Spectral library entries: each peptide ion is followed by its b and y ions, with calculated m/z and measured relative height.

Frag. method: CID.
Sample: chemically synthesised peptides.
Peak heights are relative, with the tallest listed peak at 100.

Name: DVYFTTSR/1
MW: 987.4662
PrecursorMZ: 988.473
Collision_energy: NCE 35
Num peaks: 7
378.166 4 b(3)
464.246 2 y(4)
525.234 2 b(4)
611.315 2 y(5)
626.282 2 b(5)
774.378 5 y(6)
873.446 100 y(7)

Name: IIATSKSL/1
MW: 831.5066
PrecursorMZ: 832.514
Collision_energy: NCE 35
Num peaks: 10
298.213 4 b(3)
347.229 10 y(3)
399.260 16 b(4)
434.261 15 y(4)
486.292 21 b(5)
535.309 23 y(5)
606.346 34 y(6)
614.387 61 b(6)
701.419 100 b(7)
719.430 9 y(7)

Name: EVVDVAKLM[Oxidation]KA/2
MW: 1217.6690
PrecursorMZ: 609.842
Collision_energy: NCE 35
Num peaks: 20
218.150 11 y(2)
229.118 19 b(2)
328.187 7 b(3)
365.185 11 y(3)
388.739 21 y(7)²⁺
443.214 28 b(4)
446.252 18 y(8)²⁺
478.269 26 y(4)
495.786 100 y(9)²⁺
542.282 33 b(5)
545.320 16 y(10)²⁺
565.318 18 b(10)²⁺
613.319 11 b(6)
677.401 70 y(6)
741.414 4 b(7)
776.470 35 y(7)
854.498 9 b(8)
891.497 53 y(8)
990.565 30 y(9)
1001.534 18 b(9)